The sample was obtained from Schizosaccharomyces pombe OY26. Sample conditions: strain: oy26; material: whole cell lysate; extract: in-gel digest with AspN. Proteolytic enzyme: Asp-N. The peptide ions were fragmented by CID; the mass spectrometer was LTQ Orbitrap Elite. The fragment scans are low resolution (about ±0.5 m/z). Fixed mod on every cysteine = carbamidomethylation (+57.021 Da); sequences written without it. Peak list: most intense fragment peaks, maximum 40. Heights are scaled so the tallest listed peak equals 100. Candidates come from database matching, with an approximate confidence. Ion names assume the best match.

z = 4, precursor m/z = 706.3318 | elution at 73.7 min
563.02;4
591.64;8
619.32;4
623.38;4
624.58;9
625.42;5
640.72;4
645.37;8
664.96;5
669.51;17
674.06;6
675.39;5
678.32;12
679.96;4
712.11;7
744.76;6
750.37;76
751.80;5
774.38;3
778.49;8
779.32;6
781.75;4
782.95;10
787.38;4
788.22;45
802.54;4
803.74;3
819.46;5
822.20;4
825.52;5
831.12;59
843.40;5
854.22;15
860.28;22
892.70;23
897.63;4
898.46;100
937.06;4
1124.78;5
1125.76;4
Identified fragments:
| m/z | ion |
|---|---|
| 802.54 | b7 |
| 843.40 | b15++ |
| 591.64 | b16+++ +S |
| 678.32 | b18+++ +VC |
| 750.37 | b20+++ +TD |
| 831.12 | b22+++ +IE |
| 898.46 | b8-NH3 |
Top hit: DMARKEAIENGNRAESVCTDIESNL
Certainty: strong, 95%
Other possibilities: none in contention
Modifications: only the fixed ones
Formula: C112H188N36O45S2
Error: +0.4 ppm
Matched intensity: 50%
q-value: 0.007
Protein's organism: Schizosaccharomyces pombe
Stretches of unproven order: D1-A7, I8-E15, V17-C18, T19-D20, I21-E22, S23-L25